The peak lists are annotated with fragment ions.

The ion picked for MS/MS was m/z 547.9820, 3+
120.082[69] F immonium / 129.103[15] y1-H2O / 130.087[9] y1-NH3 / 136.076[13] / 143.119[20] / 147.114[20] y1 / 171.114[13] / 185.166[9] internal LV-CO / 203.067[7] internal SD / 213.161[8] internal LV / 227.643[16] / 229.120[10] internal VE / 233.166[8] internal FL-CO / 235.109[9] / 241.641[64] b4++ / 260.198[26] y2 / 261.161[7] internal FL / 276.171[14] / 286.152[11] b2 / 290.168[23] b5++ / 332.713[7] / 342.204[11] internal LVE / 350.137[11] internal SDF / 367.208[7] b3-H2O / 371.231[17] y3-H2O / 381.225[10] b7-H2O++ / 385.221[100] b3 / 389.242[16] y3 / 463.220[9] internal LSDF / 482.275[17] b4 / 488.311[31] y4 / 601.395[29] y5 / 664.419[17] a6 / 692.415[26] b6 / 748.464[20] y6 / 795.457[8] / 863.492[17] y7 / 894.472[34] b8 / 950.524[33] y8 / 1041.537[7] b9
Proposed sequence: ERVPPLSDFLVELK - secure, 99%
Formula: C76H124N18O22
Precursor error: +6.3 ppm
Matched intensity: 88%
Backbone bonds with an ion: 12 of 13
Protein's organism: Equus caballus
Residues whose order the peaks leave open: E1-R2

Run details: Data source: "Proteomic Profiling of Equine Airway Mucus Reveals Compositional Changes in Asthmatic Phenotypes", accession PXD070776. The biological material was derived from Equus caballus. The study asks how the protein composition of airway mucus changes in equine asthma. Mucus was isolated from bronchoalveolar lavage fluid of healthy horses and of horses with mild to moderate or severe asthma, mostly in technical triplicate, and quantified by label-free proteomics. Sample details: material: airway mucus from bronchoalveolar lavage fluid; extract: Alcian Blue precipitated mucus pellet, FASP tryptic digest. Peptides were produced with trypsin as the protease. Mass spectrometer Q Exactive HF, fragmentation HCD.